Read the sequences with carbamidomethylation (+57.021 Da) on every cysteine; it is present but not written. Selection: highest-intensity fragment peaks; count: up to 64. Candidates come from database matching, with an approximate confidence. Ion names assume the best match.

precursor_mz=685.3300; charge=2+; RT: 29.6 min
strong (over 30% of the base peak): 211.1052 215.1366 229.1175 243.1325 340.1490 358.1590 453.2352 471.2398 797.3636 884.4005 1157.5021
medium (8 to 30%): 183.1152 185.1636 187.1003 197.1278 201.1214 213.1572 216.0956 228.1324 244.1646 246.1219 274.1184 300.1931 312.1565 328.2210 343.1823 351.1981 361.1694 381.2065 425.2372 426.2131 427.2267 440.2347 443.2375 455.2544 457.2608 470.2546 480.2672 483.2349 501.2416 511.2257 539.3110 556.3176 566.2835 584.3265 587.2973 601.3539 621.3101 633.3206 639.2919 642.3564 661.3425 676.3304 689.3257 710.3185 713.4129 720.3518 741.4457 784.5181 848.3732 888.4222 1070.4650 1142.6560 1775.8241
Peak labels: y3 351.1981, y4 511.2257, y6 639.2919, y7 710.3185, y8 797.3636, y9 884.4005, y10 1070.4650, y11 1157.5021, b2 213.1572, b3 300.1931, a2 185.1636, parent-H2O++ 676.3304, int. SAG 216.0956
Peptide matches:
#1 VISWSSAGACGFK (99%)
Formula: C61H92N16O18S | Calculated monoisotopic mass: 1368.6496 Da | Mass error: -3.0 ppm | Backbone bonds with an ion: 8 of 12 | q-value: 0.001 | Order not fixed by the main ion series: V1-I2, G8-A9, G11-K13

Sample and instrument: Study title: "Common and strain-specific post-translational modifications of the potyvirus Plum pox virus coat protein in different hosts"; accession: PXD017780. Sample conditions: material: purified virions; extract: phosphopeptide enrichment (IMAC). Protein cleavage by trypsin. Which instrument? TripleTOF 5600.